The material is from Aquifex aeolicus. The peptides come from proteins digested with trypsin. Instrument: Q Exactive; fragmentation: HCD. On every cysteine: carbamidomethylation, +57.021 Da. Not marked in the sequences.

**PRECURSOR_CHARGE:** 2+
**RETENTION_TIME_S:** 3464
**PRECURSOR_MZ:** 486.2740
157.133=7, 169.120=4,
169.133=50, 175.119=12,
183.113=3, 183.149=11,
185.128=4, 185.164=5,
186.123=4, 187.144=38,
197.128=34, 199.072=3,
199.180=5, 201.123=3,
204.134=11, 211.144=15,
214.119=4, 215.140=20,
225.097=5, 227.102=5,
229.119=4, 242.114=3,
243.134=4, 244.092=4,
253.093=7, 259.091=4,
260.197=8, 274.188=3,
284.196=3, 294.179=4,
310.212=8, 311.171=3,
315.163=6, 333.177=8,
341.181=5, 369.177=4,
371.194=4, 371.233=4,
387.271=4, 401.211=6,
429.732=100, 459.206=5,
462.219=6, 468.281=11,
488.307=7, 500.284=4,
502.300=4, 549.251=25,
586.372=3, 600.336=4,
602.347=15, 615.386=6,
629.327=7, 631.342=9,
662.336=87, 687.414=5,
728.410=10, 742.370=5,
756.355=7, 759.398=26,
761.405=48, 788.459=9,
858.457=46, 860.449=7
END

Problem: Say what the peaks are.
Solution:
- 204.134: y2
- 333.177: y3
- 462.219: y4
- 549.251: y5
- 662.336: y6
- 761.405: y7
- 858.457: y8
- 429.732: y8^2+
- 211.144: b2
- 310.212: b3
- 186.123: y2-18
- 315.163: y3-18
- 183.149: a2
- 169.133: int PV-28
- 183.113: int LS-18
- 197.128: int PV
- 201.123: int LS
- 259.091: int EE
- 459.206: int LSEE

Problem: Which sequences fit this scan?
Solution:
1) IPVLSEEGK, probability 0.99

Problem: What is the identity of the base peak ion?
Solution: The signal at m/z 429.732 is annotated y8^2+: the last 8 residues (PVLSEEGK), charge 2+.